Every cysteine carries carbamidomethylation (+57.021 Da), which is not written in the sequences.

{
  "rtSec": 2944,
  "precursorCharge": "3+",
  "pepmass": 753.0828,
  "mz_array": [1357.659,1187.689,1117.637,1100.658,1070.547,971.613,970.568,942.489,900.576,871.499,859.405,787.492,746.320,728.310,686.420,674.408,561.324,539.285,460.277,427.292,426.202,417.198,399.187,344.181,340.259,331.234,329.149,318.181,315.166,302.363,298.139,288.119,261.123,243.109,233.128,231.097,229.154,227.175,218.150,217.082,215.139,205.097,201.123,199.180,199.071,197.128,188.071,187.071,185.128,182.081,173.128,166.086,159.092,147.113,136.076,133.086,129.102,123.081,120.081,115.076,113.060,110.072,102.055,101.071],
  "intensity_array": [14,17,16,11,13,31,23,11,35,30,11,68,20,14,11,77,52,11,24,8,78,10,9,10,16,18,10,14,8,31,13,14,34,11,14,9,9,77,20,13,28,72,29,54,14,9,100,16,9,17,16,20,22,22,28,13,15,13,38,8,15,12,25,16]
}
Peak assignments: 147.113 = y1 | 218.150 = y2 | 331.234 = y3 | 460.277 = y4 | 561.324 = y5 | 674.408 = y6 | 787.492 = y7 | 900.576 = y8 | 971.613 = y9 | 1100.658 = y10 | 1187.689 = y11 | 227.175 = b2 | 340.259 = b3 | 427.292 = b4 | 942.489 = b11 | 1070.547 = b12 | 1357.659 = b15 | 129.102 = y1-H2O | 201.123 = y2-NH3 | 199.180 = a2 | 288.119 = int SEA | 315.166 = int LSGG | 344.181 = int LTE | 101.071 = imm(Q) | 102.055 = imm(E)
Top candidate: LLLSGGGSAGEQSEALLLTELAK (0.99)
Mass error: +2.3 ppm
Backbone bonds with an ion: 15 of 22
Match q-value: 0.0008

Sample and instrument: The sample was prepared from Legionella pneumophila. Enzyme used for proteolysis: trypsin. MS2 spectra: HCD, acquired on Q Exactive.